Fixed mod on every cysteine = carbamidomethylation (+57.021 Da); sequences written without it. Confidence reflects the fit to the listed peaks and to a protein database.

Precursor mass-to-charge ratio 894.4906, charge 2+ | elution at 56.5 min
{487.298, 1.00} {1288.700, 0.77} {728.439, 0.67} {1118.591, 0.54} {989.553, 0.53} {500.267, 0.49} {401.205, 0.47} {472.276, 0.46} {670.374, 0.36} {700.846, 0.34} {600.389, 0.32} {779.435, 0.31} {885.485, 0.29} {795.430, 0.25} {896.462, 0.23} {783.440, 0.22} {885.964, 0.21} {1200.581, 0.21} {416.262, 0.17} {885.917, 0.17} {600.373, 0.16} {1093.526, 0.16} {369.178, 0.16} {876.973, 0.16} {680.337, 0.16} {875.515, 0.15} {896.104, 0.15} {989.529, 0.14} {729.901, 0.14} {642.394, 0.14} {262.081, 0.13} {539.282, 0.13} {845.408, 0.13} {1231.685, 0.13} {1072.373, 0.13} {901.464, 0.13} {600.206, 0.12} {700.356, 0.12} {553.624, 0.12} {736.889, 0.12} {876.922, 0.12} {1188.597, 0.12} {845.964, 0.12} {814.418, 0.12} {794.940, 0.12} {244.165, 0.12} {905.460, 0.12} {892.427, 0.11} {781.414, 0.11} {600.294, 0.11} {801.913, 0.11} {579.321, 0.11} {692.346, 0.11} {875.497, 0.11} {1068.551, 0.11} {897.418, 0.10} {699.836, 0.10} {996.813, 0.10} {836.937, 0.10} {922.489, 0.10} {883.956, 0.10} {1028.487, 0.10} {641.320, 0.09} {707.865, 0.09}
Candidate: VTEGLGLENFQIALQR (0.99)
Formula: C79H130N22O25
Explained intensity: 54%
Cleavages seen: 10 of 15
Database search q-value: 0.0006
From protein: Dihydrolipoyl dehydrogenase (NEF87_001197, A0ABY6HN38)
Protein's organism: Candidatus Lokiarchaeum
Observed mass: 1786.967 Da
Stretches of unproven order: V1-E3, G4-L5, L14-R16
Peak assignments: 416.26: y3, 487.30: y4, 600.39: y5, 728.44: y6, 875.52: y7, 989.55: y8, 1118.59: y9, 1231.69: y10, 1288.70: y11, 729.90: y13 2+, 500.27: b5, 670.37: b7, 1188.60: b11, 369.18: b4-H2O, 539.28: b6-H2O, 781.41: b8-H2O, 472.28: a5, 885.49: p-H2O 2+, 885.96: p-NH3 2+, 401.21: int(TEGL)

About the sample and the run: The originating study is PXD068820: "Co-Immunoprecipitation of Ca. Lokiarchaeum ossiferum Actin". The analysed material came from Candidatus Lokiarchaeum ossiferum. Sample conditions: material: formaldehyde-crosslinked cell lysate; treatment: IgG beads (control); extract: immunoprecipitation, on-bead digest. Proteins were cut into peptides with trypsin. Instrument used: timsTOF HT.